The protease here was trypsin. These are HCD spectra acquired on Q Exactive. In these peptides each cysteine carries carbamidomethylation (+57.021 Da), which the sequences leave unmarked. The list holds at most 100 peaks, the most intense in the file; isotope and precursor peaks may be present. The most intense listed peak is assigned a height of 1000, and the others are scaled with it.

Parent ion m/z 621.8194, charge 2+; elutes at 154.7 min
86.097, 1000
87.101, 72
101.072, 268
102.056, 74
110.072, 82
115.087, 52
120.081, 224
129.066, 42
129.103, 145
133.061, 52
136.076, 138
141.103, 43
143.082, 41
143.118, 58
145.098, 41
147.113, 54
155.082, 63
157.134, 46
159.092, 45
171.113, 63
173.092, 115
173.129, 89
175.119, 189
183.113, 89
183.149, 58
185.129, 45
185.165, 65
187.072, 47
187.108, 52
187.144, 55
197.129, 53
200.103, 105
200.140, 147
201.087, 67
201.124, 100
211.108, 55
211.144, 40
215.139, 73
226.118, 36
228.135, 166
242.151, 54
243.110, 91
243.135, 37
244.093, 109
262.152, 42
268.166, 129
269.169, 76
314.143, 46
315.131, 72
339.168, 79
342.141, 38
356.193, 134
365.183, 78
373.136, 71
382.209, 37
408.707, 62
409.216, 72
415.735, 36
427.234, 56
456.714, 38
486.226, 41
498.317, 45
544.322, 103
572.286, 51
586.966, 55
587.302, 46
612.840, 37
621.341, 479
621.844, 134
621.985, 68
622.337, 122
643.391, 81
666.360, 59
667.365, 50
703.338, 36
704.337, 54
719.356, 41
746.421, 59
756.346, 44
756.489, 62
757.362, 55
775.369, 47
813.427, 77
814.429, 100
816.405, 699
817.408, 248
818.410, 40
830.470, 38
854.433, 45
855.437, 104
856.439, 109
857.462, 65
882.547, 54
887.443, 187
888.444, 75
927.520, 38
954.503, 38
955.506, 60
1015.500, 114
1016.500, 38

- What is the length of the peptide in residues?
  Its length is 10 residues.

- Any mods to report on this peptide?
  No, none.

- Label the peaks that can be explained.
  * 175.119 = y1
* 262.152 = y2
* 409.216 = y3
* 572.286 = y4
* 719.356 = y5
* 816.405 = y6
* 408.707 = y6^2
* 887.443 = y7
* 1015.500 = y8
* 228.135 = b2
* 356.193 = b3
* 427.234 = b4
* 211.108 = b2-NH3
* 339.168 = b3-NH3
* 200.140 = a2
* 200.103 = internal QA
* 243.110 = internal NQ
* 86.097 = imm. L/I
* 101.072 = imm. Q
* 120.081 = imm. F
* 136.076 = imm. Y
* 87.101 = imm. L/I iso1
* 817.408 = y6 iso1
* 818.410 = y6 iso2
* 888.444 = y7 iso1
* 1016.500 = y8 iso1

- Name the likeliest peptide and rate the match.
  LNQAPFYFSR (confidence 99%)

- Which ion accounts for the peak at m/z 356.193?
  The peak at m/z 356.193 belongs to b3, i.e. the first 3 residues (LNQ), charge 1+.

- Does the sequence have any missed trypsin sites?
  Count: 0.